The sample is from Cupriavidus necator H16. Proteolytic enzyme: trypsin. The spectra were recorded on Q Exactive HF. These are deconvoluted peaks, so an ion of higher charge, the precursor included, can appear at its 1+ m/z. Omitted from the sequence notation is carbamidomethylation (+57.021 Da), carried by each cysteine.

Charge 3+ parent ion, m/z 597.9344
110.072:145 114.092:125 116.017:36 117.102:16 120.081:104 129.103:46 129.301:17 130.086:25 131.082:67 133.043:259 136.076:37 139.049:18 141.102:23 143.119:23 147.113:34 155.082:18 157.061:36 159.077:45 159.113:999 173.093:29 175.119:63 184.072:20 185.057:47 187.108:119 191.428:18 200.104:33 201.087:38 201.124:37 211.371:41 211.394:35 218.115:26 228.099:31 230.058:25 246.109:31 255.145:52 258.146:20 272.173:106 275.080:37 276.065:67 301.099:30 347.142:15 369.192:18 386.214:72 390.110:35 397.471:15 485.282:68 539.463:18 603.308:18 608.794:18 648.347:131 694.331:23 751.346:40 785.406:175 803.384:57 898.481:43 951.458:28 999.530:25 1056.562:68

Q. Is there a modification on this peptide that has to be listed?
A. Nope.

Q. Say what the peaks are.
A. 110.072 imm(H), 131.082 int(GT-CO), 133.043 imm(C(cam)), 136.076 imm(Y), 159.077 int(GT), 159.113 a2+, 175.119 y1+, 187.108 b2+, 255.145 y2-NH3+, 272.173 y2+, 275.080 int(NC), 276.065 int(CD), 347.142 b3+, 369.192 y3-NH3+, 386.214 y3+, 390.110 int(CDN), 485.282 y4+, 608.794 y10++, 648.347 y5+, 785.406 y6+, 898.481 y7+, 999.530 y8+, 1056.562 y9+

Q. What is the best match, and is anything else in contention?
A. SVCDNCGTIHYVNPR 99%